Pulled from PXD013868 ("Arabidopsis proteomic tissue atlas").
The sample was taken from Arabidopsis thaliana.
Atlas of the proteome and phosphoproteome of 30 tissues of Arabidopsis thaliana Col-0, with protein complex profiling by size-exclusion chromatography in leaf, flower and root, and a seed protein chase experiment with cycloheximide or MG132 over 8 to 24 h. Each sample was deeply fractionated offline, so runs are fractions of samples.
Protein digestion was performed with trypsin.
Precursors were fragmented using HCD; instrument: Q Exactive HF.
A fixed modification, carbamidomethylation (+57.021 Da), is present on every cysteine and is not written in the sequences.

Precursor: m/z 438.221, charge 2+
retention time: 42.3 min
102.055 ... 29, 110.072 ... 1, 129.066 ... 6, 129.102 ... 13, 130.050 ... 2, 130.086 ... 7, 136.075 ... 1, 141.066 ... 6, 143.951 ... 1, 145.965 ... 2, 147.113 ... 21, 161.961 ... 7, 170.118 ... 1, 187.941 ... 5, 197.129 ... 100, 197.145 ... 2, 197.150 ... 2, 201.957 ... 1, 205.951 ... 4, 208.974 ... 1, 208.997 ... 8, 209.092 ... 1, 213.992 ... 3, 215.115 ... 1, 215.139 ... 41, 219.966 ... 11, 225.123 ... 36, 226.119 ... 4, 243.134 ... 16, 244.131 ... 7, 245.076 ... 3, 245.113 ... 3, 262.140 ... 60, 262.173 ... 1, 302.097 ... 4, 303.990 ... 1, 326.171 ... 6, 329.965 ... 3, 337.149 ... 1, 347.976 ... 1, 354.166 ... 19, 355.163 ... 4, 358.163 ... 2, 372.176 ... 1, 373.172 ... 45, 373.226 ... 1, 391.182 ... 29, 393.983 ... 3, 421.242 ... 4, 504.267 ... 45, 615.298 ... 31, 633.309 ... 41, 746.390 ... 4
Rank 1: ELELEDK [35%]; alternatively ELEIEDK [30%]; alternatively EIEIEDK [30%]
Assigned peaks (first sequence):
102.055 ... 29 = a1, 110.072 ... 1 = ?, 129.066 ... 6 = ?, 129.102 ... 13 = y1-H2O, 130.050 ... 2 = ?, 130.086 ... 7 = y1-NH3, 136.075 ... 1 = ?, 141.066 ... 6 = ?, 143.951 ... 1 = ?, 145.965 ... 2 = ?, 147.113 ... 21 = y1, 161.961 ... 7 = ?, 170.118 ... 1 = ?, 187.941 ... 5 = ?, 197.129 ... 100 = ?, 197.145 ... 2 = ?, 197.150 ... 2 = ?, 201.957 ... 1 = ?, 205.951 ... 4 = ?, 208.974 ... 1 = ?, 208.997 ... 8 = ?, 209.092 ... 1 = ?, 213.992 ... 3 = ?, 215.115 ... 1 = ?, 215.139 ... 41 = a2, 219.966 ... 11 = ?, 225.123 ... 36 = b2-H2O, 226.119 ... 4 = ?, 243.134 ... 16 = b2, 244.131 ... 7 = y2-H2O, 245.076 ... 3 = internal ED, 245.113 ... 3 = y2-NH3, 262.140 ... 60 = y2, 262.173 ... 1 = ?, 302.097 ... 4 = ?, 303.990 ... 1 = ?, 326.171 ... 6 = ?, 329.965 ... 3 = ?, 337.149 ... 1 = ?, 347.976 ... 1 = ?, 354.166 ... 19 = b3-H2O, 355.163 ... 4 = ?, 358.163 ... 2 = internal LED, 372.176 ... 1 = b3, 373.172 ... 45 = y3-H2O, 373.226 ... 1 = ?, 391.182 ... 29 = y3, 393.983 ... 3 = ?, 421.242 ... 4 = ?, 504.267 ... 45 = y4, 615.298 ... 31 = y5-H2O, 633.309 ... 41 = y5, 746.390 ... 4 = y6